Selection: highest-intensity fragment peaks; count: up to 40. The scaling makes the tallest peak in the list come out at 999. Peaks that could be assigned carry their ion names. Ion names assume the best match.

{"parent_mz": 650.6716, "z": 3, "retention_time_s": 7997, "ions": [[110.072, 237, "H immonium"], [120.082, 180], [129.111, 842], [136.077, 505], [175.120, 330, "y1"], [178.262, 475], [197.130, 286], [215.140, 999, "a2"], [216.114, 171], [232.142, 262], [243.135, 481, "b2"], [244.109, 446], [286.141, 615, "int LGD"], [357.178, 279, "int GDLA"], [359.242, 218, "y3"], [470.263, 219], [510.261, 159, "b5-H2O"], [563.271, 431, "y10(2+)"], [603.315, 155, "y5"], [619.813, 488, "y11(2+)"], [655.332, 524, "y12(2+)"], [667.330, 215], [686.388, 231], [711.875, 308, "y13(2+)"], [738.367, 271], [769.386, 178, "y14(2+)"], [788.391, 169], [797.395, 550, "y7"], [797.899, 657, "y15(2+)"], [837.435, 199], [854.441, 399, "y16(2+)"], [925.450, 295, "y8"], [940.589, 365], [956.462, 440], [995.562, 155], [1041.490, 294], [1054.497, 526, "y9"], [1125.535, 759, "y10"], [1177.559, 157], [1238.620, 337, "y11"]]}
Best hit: ELLGDLALAEQGHEDIAR - confident
Molecular formula: C83H136N24O30 | Mass error: +3.9 ppm | Taxon: Rhizobium etli | Neutral mass: 1948.993 Da

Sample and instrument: Organism of origin: Rhizobium etli CFN 42. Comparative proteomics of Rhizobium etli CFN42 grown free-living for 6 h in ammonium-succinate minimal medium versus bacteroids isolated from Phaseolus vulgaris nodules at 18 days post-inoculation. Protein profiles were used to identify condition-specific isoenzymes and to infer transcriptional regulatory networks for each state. Sample details: strain: CFN42; material: bacteroids from root nodules; setting: symbiosis with Phaseolus vulgaris; time: 18 days post-inoculation. Proteins were digested with trypsin. The instrument was LTQ, and the fragmentation method was HCD.